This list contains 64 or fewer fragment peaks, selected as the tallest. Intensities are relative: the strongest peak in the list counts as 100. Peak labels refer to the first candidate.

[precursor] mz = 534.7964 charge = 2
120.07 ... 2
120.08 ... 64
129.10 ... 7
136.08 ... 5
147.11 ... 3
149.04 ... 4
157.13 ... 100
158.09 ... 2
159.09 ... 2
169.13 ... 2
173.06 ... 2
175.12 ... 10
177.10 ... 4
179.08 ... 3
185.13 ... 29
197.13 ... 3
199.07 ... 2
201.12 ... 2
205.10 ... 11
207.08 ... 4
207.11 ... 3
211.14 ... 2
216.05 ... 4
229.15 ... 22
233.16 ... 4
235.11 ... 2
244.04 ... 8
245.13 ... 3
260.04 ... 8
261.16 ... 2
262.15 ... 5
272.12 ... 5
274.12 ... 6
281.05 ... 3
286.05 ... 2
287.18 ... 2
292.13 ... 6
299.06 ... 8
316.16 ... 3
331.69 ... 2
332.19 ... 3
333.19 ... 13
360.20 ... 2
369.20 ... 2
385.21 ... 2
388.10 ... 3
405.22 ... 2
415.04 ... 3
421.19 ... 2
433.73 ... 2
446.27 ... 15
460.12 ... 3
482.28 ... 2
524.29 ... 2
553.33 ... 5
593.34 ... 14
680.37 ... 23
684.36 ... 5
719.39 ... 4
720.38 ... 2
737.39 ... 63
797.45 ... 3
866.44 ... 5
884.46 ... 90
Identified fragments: 175.12 y1; 262.15 y2; 333.19 y3; 446.27 y4; 593.34 y5; 680.37 y6; 737.39 y7; 369.20 y7²⁺; 884.46 y8; 185.13 b2; 332.19 b3; 158.09 y1-NH3; 245.13 y2-NH3; 316.16 y3-NH3; 331.69 y6-H2O²⁺; 719.39 y7-H2O; 360.20 y7-H2O²⁺; 866.44 y8-H2O; 433.73 y8-H2O²⁺; 157.13 a2; 177.10 int FG-CO; 205.10 int FG; 207.11 int SF-CO; 233.16 int IF-CO; 235.11 int SF; 261.16 int IF; 274.12 int FGS-H2O; 292.13 int FGS; 120.08 F immonium
Proposed sequence: AIFGSFLASR, probability 0.99
Chemical formula: C50H77N13O13
Calculated monoisotopic mass: 1067.5764 Da
Cleavages seen: 8 of 9
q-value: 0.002
Residues whose order the peaks leave open: A1-I2

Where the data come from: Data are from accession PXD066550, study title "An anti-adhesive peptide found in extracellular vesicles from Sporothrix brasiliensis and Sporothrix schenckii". The biological source of the sample is Sporothrix sp. The protease here was trypsin. How were the spectra acquired? On Orbitrap Exploris 480, using HCD.